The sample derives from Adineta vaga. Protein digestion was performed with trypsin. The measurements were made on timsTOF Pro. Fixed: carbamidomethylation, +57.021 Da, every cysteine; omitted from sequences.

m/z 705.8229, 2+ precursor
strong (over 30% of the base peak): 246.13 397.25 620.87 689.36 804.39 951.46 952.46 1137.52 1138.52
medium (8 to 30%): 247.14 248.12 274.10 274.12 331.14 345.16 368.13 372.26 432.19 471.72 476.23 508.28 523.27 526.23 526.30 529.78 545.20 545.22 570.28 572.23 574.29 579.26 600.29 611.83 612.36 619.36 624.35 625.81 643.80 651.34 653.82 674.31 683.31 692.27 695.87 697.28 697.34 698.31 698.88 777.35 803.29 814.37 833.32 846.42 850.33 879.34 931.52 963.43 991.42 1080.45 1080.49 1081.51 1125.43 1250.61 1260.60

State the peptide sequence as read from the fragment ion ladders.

Converting the precursor at m/z 705.8229 (2+) to neutral mass gives 1409.631 Da.

The y series is read from the C-terminus and starts from water plus a proton (19.018):
y 397.25: +378.23 = unidentified residues
y 526.30: +129.05 = E
y 689.36: +163.06 = Y
y 804.39: +115.03 = D
y 951.46: +147.07 = F
y 1137.52: +186.06 = perhaps W, or A + D, or E + G (order unknown)
y 1250.61: +113.09 = L/I
MH+ - last y ion: 160.03 = C(+57.02)

b ions read from the N-terminal end; the starting point is a proton (1.007):
b2 274.12: +273.11 = perhaps C(+57.02) + L/I, or S + W (order unknown)
b3 331.14: +57.02 = G

From b 331.14, y 951.46 and the neutral mass: 129.05 = E

These steps get as far as CLGEFDYE[378.23], leaving the gaps open. Leu and Ile weigh the same, so both are written L.

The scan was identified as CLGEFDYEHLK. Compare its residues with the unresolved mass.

HLK accounts for the 378.23 gap (calc. 378.238).
Its calculated mass is 1409.629 Da, and the precursor gives 1409.631.

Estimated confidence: 99%
Assignments: 246.13 is a2, 274.12 is b2, 331.14 is b3, 397.25 is y3, 476.23 is y7++, 526.30 is y4, 545.20 is int. DYEH, 625.81 is y10++, 689.36 is y5, 804.39 is y6, 951.46 is y7, 952.46 is y7 M+1, 1137.52 is y9, 1138.52 is y9 M+1, 1250.61 is y10